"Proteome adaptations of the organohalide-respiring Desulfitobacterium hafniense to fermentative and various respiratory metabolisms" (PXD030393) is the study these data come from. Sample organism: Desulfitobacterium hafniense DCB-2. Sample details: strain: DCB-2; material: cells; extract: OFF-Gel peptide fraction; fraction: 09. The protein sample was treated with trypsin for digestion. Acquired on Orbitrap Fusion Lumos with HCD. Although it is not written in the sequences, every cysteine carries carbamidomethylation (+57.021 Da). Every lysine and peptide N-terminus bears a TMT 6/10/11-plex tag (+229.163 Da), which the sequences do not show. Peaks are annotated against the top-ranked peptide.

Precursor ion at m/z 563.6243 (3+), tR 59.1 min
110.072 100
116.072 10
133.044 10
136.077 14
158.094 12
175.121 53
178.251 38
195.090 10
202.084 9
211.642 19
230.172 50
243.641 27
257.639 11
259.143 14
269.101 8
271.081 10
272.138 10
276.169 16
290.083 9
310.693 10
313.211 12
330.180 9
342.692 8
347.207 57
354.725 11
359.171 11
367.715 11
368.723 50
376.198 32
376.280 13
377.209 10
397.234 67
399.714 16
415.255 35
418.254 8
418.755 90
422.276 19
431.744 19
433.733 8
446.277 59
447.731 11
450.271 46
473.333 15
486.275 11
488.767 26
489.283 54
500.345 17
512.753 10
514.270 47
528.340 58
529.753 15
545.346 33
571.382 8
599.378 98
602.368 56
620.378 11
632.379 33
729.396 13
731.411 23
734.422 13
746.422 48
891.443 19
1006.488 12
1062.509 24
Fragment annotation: 110.072 is imm H, 133.044 is imm C(cam), 158.094 is y1-NH3, 175.121 is y1, 230.172 is whole tag, 257.639 is b2++, 272.138 is y2-NH3, 342.692 is b4++, 359.171 is y3-NH3, 376.198 is y3, 377.209 is b1, 399.714 is b5++, 450.271 is b2-CH4SO, 486.275 is a2, 489.283 is y4, 514.270 is b2, 602.368 is y5, 620.378 is b4-CH4SO, 731.411 is y6, 734.422 is b5-CH4SO, 891.443 is y7, 1062.509 is y9
Sequences that fit:
  M(ox)HLGNCEIISNR | 99%
Modified residues: oxidation on M1; Chemical formula: C66[13C]4H118N21[15N]O22S2; Calculated monoisotopic mass: 1687.8337 Da; Precursor mass error: +10.3 ppm; Bonds covered: 10 of 11; Taxon: Desulfitobacterium hafniense; Neutral mass: 1687.851 Da; Residues the ladder does not order: S10-N11